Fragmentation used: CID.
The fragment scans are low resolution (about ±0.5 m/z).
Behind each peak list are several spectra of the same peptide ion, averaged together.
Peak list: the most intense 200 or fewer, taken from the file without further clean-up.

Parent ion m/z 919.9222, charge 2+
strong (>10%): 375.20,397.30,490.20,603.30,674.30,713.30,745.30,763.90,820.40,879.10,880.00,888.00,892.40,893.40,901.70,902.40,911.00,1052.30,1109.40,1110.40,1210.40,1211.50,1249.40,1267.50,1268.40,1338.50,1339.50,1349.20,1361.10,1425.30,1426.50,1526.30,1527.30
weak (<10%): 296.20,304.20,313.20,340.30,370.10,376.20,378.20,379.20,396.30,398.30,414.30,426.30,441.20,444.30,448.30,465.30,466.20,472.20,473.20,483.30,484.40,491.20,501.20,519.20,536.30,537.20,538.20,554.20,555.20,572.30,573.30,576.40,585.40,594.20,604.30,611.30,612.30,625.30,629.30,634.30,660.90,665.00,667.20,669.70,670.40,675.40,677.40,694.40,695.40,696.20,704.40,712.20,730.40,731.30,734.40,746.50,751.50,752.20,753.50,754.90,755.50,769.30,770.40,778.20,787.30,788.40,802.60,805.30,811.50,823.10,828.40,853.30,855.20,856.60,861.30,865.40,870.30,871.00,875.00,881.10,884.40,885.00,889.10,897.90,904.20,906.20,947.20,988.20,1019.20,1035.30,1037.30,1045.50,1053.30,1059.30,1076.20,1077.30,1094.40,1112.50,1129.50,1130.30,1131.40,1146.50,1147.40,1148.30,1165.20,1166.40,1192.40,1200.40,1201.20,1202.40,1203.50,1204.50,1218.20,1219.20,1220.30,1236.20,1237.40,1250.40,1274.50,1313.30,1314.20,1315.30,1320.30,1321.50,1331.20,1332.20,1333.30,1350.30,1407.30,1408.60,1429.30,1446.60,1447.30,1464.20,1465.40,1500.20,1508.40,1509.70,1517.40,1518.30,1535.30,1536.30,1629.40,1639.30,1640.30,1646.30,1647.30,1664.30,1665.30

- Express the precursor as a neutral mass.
  1837.830 Da, calculated as (m/z − 1.00728) × 2.

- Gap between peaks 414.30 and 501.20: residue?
  The gap is 86.90, which matches serine (S), residue mass 87.03.

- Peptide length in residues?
  The peptide is 18 residues long.

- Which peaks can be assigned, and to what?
  y2 at 304.20, b3 at 313.20, y3 at 375.20, y3 isotope at 376.20, b4 at 414.30, y4 at 490.20, y4 isotope at 491.20, b5 at 501.20, b6-H2O at 554.20, b6 at 572.30, b6 isotope at 573.30, y5 at 603.30, y5 isotope at 604.30, b7-H2O at 611.30, b7-NH3 at 612.30, b7 at 629.30, y6 at 674.30, y6 isotope at 675.40, b8-H2O at 712.20, b8-NH3 at 713.30, b8 at 730.40, b8 isotope at 731.30, y7 at 745.30, y15-H2O²⁺ at 754.90, y15²⁺ at 763.90, b9-H2O at 769.30, b9 at 787.30, y16²⁺ at 820.40, y8 at 892.40, precursor-H2O²⁺ at 911.00, y9 at 1052.30, y9 isotope at 1053.30, b11 at 1094.40, y10 at 1109.40, y10 isotope at 1110.40, b12-H2O at 1147.40, b12-H2O isotope at 1148.30, y11-H2O at 1192.40, y11 at 1210.40, y11 isotope at 1211.50, y12-H2O at 1249.40, y12 at 1267.50, y12 isotope at 1268.40, y13 at 1338.50, y13 isotope at 1339.50, b15-H2O at 1446.60

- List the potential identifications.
  QAITSAGTGC(cam)M(ox)AALDAER (99%)

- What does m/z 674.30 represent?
  It is y6 at m/z 674.30: the last 6 residues (ALDAER), charge 1+.

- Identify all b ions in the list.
  b3, b4, b5, b6, b7, b8, b9 and b11.

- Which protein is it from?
  Thioredoxin reductase (trxB, P0A9P4), residues 295 to 312.

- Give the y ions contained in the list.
  y2, y3, y4, y5, y6, y7, y8, y9, y10, y11, y12, y13, y15 and y16.